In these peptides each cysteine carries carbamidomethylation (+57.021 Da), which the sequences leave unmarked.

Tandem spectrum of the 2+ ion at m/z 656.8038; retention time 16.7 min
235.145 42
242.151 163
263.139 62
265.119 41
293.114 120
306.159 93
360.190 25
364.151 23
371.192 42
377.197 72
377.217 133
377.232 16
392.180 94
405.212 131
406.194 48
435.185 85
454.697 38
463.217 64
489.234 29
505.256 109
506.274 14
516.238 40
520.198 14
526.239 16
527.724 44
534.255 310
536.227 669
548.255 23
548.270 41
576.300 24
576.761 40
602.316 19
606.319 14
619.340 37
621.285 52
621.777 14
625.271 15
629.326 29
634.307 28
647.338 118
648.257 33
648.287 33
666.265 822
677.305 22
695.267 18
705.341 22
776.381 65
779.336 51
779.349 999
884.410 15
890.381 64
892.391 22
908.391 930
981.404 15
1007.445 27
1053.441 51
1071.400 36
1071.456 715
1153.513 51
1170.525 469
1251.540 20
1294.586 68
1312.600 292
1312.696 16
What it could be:
1) AAVYELECAMR | very high
Formula: C55H89N15O18S2 | Precursor error: -1.6 ppm | Protein: Tetratricopeptide repeat protein (Amuc_0543, B2UP11) | Residues: 120-130 | Measured neutral mass: 1311.593 Da
Matched peaks:
mz,ion
306.159,y2
377.197,y3
666.265,y5
779.349,y6
908.391,y7
454.697,y7^2+
1071.456,y8
536.227,y8^2+
1170.525,y9
621.285,y10^2+
242.151,b3
405.212,b4
534.255,b5
647.338,b6
776.381,b7
1007.445,b9
520.198,y4-17
648.257,y5-18
890.381,y7-18
1053.441,y8-18
527.724,y8-17^2+
576.761,y9-18^2+
516.238,b5-18
629.326,b6-18
377.217,a4
619.340,a6
648.287,p-17^2+
1312.600,p
235.145,internal VY-28
263.139,internal VY
265.119,internal YE-28
293.114,internal YE
392.180,internal VYE
406.194,internal YEL
463.217,internal AVYE

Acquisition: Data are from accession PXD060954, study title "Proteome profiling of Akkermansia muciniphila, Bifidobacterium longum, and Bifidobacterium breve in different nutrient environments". Source species: Akkermansia muciniphila ATCC BAA-835. Protein digestion was performed with trypsin. The mass spectrometer was timsTOF Pro.